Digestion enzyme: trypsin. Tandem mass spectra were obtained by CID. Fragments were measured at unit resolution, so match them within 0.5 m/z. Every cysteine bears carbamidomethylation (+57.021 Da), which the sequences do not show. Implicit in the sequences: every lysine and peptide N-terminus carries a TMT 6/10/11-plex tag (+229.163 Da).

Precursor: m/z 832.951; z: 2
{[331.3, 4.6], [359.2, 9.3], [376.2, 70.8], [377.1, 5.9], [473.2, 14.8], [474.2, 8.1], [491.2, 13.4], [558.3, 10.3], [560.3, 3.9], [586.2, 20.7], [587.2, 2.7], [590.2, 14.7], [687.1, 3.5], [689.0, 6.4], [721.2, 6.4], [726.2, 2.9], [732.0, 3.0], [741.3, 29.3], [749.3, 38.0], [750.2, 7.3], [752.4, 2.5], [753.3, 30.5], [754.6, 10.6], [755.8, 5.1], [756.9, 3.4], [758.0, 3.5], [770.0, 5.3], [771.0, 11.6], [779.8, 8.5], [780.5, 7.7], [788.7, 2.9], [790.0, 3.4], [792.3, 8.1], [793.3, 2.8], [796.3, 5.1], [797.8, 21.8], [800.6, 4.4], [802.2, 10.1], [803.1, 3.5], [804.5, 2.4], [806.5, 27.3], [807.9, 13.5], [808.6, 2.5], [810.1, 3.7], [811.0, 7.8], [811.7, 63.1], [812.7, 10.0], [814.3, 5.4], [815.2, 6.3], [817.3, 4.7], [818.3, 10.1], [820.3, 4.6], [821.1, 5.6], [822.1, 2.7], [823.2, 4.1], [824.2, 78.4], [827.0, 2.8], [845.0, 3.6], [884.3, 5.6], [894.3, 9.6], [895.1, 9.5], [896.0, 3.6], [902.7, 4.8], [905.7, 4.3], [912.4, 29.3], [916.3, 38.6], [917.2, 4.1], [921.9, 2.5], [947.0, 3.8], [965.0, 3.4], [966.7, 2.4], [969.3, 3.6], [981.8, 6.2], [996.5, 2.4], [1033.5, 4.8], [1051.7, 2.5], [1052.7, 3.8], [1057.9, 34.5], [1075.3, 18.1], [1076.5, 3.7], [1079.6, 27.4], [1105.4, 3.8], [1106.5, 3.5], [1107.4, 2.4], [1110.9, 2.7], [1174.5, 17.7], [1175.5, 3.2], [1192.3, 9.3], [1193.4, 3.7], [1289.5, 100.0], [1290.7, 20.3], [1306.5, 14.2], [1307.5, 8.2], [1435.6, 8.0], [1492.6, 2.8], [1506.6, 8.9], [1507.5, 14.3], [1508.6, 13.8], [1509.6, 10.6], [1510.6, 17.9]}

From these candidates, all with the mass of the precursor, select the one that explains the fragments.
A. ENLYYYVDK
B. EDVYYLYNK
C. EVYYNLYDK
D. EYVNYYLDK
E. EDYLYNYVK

A, i.e. ENLYYYVDK. Ion types: b and y; matched: 16 for A, 6 for B, 6 for C, 6 for D and 8 for E.

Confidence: firm, 99%
Matched peaks:
mz,ion
376.2,y1
491.2,y2
590.2,y3
753.3,y4
916.3,y5
1079.6,y6
1306.5,y8
473.2,b2
586.2,b3
749.3,b4
912.4,b5
1075.3,b6
1174.5,b7
1289.5,b8
894.3,b5-18
558.3,a3
884.3,a5
359.2,b1 or y1-17
824.2,parent-18(2+)
587.2,b3+i
750.2,b4+i
917.2,y5+i
1076.5,b6+i
1290.7,b8+i
1307.5,y8+i